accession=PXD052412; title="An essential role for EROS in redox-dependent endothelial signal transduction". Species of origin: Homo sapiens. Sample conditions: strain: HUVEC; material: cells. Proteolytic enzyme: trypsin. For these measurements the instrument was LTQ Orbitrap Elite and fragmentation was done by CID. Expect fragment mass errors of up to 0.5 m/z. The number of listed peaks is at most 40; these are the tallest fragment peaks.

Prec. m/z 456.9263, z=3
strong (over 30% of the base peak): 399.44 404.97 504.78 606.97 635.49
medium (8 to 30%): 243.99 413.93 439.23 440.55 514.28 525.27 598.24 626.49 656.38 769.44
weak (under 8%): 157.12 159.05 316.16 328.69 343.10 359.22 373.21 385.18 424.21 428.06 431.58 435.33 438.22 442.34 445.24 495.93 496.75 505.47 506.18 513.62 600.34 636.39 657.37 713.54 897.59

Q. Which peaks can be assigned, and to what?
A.
514.28  y8 2+
606.97  y9 2+
404.97  y9 3+
635.49  y10 2+
504.78  b9 2+
439.23  b8-H2O 2+
598.24  b10 2+ or y9-NH3 2+
159.05  W immonium

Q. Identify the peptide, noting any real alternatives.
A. VGWKRGNPIWR
Confidence: 98%

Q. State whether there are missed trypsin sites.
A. Yes; the enzyme missed 2, after K4 and R5.

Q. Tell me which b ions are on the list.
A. b9.